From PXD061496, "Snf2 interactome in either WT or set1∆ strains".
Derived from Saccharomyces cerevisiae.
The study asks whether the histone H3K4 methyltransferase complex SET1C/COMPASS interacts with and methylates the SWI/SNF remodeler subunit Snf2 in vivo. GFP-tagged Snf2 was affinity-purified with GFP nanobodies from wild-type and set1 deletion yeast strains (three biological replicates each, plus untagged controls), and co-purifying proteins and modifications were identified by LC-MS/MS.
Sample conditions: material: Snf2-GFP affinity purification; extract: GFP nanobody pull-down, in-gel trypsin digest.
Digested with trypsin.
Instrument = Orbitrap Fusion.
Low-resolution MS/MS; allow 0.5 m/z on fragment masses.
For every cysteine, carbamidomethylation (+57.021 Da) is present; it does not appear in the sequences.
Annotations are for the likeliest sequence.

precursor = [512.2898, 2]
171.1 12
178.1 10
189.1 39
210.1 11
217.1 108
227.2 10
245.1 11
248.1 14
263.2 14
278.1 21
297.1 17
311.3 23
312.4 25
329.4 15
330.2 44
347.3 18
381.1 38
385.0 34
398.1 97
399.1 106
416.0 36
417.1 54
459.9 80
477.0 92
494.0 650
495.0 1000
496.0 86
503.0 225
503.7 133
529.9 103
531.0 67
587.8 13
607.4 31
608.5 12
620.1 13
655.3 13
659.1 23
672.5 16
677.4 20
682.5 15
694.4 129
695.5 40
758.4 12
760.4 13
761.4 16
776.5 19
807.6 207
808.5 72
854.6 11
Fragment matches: y5 = 607.4 | y6 = 694.4 | y7 = 807.6 | b2 = 217.1 | b4 = 417.1 | y8-H2O^2+ = 459.9 | b4-H2O = 399.1 | a2 = 189.1 | y5 isotope = 608.5 | y6 isotope = 695.5 | y7 isotope = 808.5
Match: SELSFLVTK
Confidence: 0.99
Modifications: none | Monoisotopic mass: 1022.5648 Da | Mass error: +0.2 ppm | Intensity explained: 23% | Backbone bonds with an ion: 3 of 8 | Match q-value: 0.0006 | Protein's organism: Saccharomyces cerevisiae | Precursor neutral mass: 1022.565 Da | Order taken from the database: S1-E2, F5-K9